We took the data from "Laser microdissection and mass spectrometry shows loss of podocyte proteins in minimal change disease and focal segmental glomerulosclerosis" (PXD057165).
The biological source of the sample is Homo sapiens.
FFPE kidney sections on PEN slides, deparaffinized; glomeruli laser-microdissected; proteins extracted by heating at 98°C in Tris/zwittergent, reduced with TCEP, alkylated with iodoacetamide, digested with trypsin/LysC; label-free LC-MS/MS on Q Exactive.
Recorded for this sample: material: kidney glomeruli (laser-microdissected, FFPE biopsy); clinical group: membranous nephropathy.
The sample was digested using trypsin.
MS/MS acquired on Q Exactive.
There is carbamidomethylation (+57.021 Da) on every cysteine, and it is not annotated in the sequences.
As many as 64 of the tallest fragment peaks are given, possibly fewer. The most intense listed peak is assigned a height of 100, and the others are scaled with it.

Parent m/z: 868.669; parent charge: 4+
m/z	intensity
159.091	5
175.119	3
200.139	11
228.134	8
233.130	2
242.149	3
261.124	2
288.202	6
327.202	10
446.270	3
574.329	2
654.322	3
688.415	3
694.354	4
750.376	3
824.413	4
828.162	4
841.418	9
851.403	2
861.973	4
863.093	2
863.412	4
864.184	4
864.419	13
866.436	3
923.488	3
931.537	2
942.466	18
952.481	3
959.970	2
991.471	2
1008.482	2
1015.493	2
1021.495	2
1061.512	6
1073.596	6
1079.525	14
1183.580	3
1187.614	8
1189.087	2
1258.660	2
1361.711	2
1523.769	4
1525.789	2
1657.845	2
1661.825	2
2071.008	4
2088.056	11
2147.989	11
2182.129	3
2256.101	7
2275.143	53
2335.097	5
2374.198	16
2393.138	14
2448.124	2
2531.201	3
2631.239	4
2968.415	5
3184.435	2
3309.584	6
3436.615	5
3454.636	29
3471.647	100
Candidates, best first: no confident match
Measured neutral mass: 3470.647 Da